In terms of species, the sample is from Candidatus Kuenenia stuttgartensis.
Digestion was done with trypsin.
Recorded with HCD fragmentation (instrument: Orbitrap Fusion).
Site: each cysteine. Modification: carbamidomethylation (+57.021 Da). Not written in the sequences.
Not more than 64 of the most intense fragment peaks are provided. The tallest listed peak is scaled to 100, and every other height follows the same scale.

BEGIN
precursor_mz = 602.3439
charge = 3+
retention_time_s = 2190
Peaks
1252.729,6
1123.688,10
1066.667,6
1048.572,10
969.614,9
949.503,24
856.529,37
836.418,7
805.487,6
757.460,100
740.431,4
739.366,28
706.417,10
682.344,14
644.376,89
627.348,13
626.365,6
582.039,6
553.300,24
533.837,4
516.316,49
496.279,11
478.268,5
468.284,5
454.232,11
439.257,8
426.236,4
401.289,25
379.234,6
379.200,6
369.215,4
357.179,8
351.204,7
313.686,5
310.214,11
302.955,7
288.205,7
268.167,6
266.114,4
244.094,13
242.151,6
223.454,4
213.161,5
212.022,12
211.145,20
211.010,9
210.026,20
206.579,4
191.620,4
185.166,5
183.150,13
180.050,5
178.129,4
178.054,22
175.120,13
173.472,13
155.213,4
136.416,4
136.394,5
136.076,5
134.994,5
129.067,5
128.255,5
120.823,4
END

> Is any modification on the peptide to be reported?
No, none to report.

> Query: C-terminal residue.
Arginine, i.e. R.

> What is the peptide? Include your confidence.
AGDPLVEGPLVLQDILR (confidence 99%)

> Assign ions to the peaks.
b2	129.07
y1	175.12
PL-CO internal	183.15
LV-CO internal	185.17
PL internal	211.15
LV internal	213.16
LQ internal	242.15
b3	244.09
GPL internal	268.17
y2	288.21
PLV internal	310.21
y5-H2O^2	313.69
LQD internal	357.18
y6^2	379.23
y3	401.29
a5	426.24
PLVE internal	439.26
b5	454.23
PLVEG internal	496.28
y4	516.32
y9^2	533.84
b6	553.30
y5-H2O	626.37
y5-NH3	627.35
y5	644.38
b7	682.34
b8	739.37
y6-NH3	740.43
y6	757.46
b9	836.42
y7	856.53
b10	949.50
y8	969.61
b11	1048.57
y9	1066.67
y10	1123.69
y11	1252.73